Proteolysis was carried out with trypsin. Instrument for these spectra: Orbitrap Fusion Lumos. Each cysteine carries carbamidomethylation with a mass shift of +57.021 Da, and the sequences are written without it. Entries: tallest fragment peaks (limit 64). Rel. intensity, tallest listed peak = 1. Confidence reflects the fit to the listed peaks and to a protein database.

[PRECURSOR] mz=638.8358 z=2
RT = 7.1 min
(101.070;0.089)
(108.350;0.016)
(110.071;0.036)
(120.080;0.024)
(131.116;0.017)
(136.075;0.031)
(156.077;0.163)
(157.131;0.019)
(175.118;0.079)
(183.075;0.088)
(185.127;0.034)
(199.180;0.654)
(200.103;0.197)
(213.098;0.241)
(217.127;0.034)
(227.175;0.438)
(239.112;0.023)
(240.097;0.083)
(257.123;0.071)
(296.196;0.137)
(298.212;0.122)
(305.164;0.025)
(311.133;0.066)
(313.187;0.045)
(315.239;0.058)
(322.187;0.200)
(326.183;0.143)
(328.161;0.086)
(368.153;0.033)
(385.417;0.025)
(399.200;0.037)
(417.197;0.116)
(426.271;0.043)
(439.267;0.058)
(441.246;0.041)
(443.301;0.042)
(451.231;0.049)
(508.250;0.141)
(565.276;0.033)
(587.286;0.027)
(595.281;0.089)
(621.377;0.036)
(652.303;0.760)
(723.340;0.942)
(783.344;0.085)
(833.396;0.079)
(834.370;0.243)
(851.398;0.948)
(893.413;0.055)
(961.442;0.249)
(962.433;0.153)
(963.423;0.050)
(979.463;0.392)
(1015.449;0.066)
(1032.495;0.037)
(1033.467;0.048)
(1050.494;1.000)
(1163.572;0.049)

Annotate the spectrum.
101.07 (imm Q), 120.08 (imm F), 175.12 (y1), 185.13 (int. LA), 199.18 (a2), 200.10 (int. AQ), 227.18 (b2), 257.12 (int. QQ), 298.21 (b3), 305.16 (y2-NH3), 313.19 (int. LAQ), 322.19 (y2), 328.16 (int. AQQ), 399.20 (int. AQQA), 417.20 (y8-H2O++), 426.27 (b4), 441.25 (int. LAQQ), 451.23 (y3), 508.25 (y4), 595.28 (y5), 652.30 (y6), 723.34 (y7), 833.40 (y8-H2O), 834.37 (y8-NH3), 851.40 (y8), 961.44 (y9-H2O), 962.43 (y9-NH3), 979.46 (y9), 1033.47 (y10-NH3), 1050.49 (y10), 1163.57 (y11)

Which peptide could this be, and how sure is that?
1. LLAQQAGSGEFR | 0.99